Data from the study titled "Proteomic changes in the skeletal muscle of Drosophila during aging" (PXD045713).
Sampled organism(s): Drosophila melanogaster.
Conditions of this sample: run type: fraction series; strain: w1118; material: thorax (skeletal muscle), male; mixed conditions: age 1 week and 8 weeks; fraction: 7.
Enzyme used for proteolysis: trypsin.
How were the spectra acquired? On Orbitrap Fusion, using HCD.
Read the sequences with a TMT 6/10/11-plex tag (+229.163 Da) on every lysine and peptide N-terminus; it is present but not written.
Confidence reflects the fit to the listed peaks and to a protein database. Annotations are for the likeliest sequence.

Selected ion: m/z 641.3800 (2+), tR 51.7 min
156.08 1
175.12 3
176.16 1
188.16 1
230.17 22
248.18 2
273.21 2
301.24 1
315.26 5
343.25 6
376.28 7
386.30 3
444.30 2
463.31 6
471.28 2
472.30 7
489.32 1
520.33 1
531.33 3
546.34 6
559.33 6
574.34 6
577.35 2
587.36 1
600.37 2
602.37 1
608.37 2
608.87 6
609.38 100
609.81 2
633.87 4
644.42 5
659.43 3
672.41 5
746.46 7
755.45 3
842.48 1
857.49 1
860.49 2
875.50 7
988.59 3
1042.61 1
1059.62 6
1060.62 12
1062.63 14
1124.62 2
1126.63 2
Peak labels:
  376.28 y1 +K
  463.31 y2 +S
  343.25 b1 +L
  472.30 b2 +E
  559.33 b3 +S
  672.41 b4 +L
  546.34 y3-CH4SO
  659.43 y4-CH4SO
  746.46 y5-CH4SO
  875.50 y6-CH4SO
  755.45 b5-CH4SO
  842.48 b6-CH4SO
  315.26 a1
  444.30 a2
  531.33 a3
  644.42 a4
  609.38 prec-CH4SO(2+)
  230.17 tag ion
Hits:
  LESLM(+15.99)SK: almost certain
Modified residues: oxidation on M5
Error: +3.0 ppm
Explained intensity: 69%
Backbone bonds with an ion: 6 of 6
Source protein: Staphylococcal nuclease domain-containing protein 1 (Tudor-SN, Q9W0S7)
Position in protein: 727-733